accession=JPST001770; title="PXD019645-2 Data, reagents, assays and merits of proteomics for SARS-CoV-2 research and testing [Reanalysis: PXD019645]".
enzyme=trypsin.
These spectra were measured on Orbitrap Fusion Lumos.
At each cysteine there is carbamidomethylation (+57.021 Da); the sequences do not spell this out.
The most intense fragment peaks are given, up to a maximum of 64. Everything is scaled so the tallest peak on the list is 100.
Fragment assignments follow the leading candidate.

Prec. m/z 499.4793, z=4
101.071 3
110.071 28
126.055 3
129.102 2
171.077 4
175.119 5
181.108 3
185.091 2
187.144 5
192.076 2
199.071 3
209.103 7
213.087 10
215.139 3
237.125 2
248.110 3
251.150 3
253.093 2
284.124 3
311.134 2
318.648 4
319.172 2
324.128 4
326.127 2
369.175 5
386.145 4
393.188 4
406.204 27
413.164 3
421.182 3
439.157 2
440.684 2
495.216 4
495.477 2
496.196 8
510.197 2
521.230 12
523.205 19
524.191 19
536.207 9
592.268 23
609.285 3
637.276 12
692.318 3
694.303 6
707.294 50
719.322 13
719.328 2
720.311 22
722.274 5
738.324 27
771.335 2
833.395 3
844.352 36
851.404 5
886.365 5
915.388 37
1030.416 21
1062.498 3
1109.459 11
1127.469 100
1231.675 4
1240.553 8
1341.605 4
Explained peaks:
mz,ion
175.119,y1
319.172,y3
406.204,y4
521.230,y5
592.268,y6
707.294,y7
844.352,y8
915.388,y9
1030.416,y10
1127.469,y11
1240.553,y12
1341.605,y13
1109.459,y11-H2O
719.328,y14-NH3 2+
199.071,b2-NH3
386.145,b4-H2O
523.205,b5-H2O
524.191,b5-NH3
637.276,b6-NH3
318.648,b6-H2O 2+
738.324,b7-NH3
369.175,b7-H2O 2+
851.404,b8-NH3
1062.498,b10-H2O
101.071,a1
181.108,internal AH-CO
185.091,internal PD-CO
187.144,internal LT-CO
209.103,internal AH
213.087,internal PD
215.139,internal LT
251.150,internal HL
253.093,internal HD
284.124,internal PDA
324.128,internal DAH
326.127,internal GMH
421.182,internal PDAH
439.157,internal DAHD
536.207,internal PDAHD
110.071,H immonium
Suggested sequence: QSGMHLTLPDAHDADSGSR (99%)
Formula: C80H127N27O31S; Calculated monoisotopic mass: 1993.8912 Da; Mass error: -1.6 ppm; Bonds covered: 12 of 18; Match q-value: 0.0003; Measured neutral mass: 1993.888 Da